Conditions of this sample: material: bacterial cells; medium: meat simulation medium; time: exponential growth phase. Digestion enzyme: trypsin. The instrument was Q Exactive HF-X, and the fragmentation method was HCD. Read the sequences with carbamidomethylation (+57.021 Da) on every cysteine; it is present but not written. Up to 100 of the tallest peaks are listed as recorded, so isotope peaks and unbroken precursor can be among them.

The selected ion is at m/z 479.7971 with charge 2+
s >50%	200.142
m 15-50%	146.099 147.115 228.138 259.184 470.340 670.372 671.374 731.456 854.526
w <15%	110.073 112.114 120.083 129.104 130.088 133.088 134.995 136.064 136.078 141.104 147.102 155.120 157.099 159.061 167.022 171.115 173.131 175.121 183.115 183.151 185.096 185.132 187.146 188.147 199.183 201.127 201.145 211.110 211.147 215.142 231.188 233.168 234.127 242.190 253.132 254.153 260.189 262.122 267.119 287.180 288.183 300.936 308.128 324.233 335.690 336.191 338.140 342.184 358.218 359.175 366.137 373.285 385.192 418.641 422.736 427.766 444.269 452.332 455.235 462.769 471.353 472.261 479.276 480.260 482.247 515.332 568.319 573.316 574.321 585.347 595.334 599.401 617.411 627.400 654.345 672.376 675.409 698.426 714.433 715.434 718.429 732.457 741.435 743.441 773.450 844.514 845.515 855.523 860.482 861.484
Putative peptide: NINFPLLK (99%)
Mods: none
Molecular formula: C46H75N11O11
Theoretical neutral mass: 957.5648 Da
Intensity explained: 43%
Bonds covered: 5 of 7
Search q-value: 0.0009
Protein: Putative phosphatidylglycerol lysyltransferase (BTBSAS_260009, A0A1D2JS79)
Species: Brochothrix thermosphacta
Ion assignments: a2 200.142, y6 731.456, y4 470.340, b2 228.138, y1 147.115, y6 iso1 732.457, immonium F 120.083, y5 617.411, y6-NH3 714.433, a2 iso1 201.145, y1-H2O 129.104, int. PLL 324.233, y1-NH3 130.088, int. NFP 359.175, y6-NH3 iso1 715.434, int. INFP 472.261, y2-H2O 242.190, y3 373.285, b2-NH3 211.110, b3 342.184, int. FPL 358.218, y4-H2O 452.332